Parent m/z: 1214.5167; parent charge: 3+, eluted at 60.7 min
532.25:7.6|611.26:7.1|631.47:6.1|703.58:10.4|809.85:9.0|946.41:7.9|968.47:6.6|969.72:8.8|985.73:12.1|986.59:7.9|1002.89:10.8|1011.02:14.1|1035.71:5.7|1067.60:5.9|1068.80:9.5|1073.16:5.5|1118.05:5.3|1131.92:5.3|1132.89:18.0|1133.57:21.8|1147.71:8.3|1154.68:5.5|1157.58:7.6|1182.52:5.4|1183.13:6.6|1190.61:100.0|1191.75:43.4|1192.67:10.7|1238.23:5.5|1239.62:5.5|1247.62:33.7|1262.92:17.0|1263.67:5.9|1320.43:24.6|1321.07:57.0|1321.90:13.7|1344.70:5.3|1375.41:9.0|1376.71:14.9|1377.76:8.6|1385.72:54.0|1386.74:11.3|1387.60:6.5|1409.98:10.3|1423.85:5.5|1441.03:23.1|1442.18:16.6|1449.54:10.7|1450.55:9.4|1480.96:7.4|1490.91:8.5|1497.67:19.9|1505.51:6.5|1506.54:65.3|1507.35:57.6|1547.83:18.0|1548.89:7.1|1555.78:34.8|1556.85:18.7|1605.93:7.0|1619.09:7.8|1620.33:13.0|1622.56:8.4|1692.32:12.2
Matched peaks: 532.25 -> b5+, 631.47 -> b6+, 1011.02 -> y17++, 1133.57 -> y19++, 1238.23 -> y21-H2O++, 1262.92 -> b11+, 1321.07 -> y22++, 1376.71 -> b12+ or b24++, 1449.54 -> y24++, 1490.91 -> b13-NH3+, 1506.54 -> y25++, 1555.78 -> y26++, 1619.09 -> y13+, 1620.33 -> y27++
Plausible peptides:
#1 TGDEEVNQEFINMNESDAHAFDEEWQ(deam)SEVLK [very low, 20%]
#2 TGDEEVNQEFIN(deam)MNESDAHAFDEEWQSEVLK [very low, 20%]
#3 TGDEEVN(deam)QEFINMNESDAHAFDEEWQSEVLK [very low, 10%]
#4 TGDEEVNQ(deam)EFINMNESDAHAFDEEWQSEVLK [very low, 5%]
The fragments leave the site open.

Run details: The specimen is from Homo sapiens. The peptides come from proteins digested with trypsin. Measured on LTQ Orbitrap Velos (CID). The fragment scans are low resolution (about ±0.5 m/z).